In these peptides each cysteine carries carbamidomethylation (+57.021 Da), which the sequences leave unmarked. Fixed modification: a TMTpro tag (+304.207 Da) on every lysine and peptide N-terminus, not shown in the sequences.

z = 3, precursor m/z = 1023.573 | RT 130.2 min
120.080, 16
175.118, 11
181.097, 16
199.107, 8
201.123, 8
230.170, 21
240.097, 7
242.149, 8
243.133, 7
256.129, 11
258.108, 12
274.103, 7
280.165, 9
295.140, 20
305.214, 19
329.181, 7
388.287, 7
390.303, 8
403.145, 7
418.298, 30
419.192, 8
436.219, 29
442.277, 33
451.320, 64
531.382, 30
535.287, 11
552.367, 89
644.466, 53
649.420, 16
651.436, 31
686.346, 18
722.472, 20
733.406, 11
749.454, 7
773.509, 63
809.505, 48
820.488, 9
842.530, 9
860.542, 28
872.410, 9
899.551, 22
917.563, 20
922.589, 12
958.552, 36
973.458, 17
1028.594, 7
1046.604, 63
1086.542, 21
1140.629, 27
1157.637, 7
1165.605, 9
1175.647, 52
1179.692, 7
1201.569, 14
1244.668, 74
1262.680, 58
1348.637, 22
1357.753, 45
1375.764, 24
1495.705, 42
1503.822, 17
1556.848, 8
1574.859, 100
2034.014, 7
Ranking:
1) LLLESGEESLQAMALEQISAVTK (prob. 0.99)
Mods: only the fixed ones
Molecular formula: C122[13C]14H232N28[15N]4O44S
Theoretical neutral mass: 3067.6972 Da
Intensity explained: 70%
Bond coverage: 19 of 22
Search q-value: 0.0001
Source protein: Neuroblastoma amplified sequence (Nbas, E9Q411)
Protein positions: 2243-2265
Species: Mus musculus
Measured neutral mass: 3067.697 Da
Order taken from the database: M13-L15, E16-Q17
Annotation: 201.123 = int SL, 240.097 = int EQ-18, 242.149 = int LQ, 243.133 = int LE, 258.108 = int EQ, 274.103 = int ESG, 305.214 = whole tag, 329.181 = int SLQ, 390.303 = a1, 403.145 = int ESGE, 418.298 = b1, 451.320 = y1, 531.382 = b2, 552.367 = y2, 644.466 = b3, 651.436 = y3, 722.472 = y4, 773.509 = b4, 809.505 = y5, 842.530 = b5-18, 860.542 = b5, 899.551 = b6-18, 917.563 = b6, 922.589 = y6, 1028.594 = b7-18, 1046.604 = b7, 1157.637 = b8-18, 1175.647 = b8, 1179.692 = y8, 1244.668 = b9-18, 1262.680 = b9, 1357.753 = b10-18, 1375.764 = b10, 1503.822 = b11, 1556.848 = b12-18, 1574.859 = b12

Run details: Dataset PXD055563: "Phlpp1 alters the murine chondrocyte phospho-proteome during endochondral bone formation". Species: Mus musculus. Digestion enzyme: trypsin. Spectra were acquired on Orbitrap Fusion Lumos.